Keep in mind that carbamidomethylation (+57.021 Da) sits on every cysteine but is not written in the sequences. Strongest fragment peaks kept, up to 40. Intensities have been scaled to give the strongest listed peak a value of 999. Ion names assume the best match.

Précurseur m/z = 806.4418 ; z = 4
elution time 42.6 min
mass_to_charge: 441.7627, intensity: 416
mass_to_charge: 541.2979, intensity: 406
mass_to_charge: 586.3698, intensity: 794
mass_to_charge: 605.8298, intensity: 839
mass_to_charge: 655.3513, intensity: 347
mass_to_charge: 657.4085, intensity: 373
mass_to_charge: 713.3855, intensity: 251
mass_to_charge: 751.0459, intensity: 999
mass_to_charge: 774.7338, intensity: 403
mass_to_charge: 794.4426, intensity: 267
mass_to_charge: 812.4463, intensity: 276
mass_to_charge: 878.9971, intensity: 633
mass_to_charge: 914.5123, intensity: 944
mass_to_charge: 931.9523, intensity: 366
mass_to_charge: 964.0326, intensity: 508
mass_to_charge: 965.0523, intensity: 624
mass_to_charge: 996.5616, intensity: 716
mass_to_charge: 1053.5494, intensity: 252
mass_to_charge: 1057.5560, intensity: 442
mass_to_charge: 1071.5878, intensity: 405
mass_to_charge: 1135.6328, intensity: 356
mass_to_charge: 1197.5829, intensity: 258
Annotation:
- 586.3698: y6
- 657.4085: y7
- 441.7627: y9 2+
- 996.5616: y11
- 878.9971: y18 2+
- 914.5123: y19 2+
- 964.0326: y20 2+
- 713.3855: b7
- 812.4463: b8
- 1057.5560: b22 2+
- 794.4426: b8-H2O
Ranked matches:
- ELTVAQAVAAGADVVAFSGDKLLGGPQAGVVVGR: probable
Mods: none
Molecular formula: C142H236N40O45
Theoretical neutral mass: 3221.7408 Da
Precursor mass error: -0.8 ppm
Bond coverage: 10 of 33
Taxon: Myxococcus xanthus
Stretches of unproven order: E1-A7, A9-V14, F17-L22, P26-Q27, G29-R34

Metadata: Taxonomy: Myxococcus xanthus. Recorded for this sample: material: cells; treatment: biotin 100 µM and cephalexin 35 µg/ml; time: 4 h; medium: 1% CTT liquid medium; extract: streptavidin enrichment of biotinylated proteins, on-bead tryptic digest. The protease used was trypsin. MS instrument: Orbitrap Exploris 480 | fragmentation: HCD.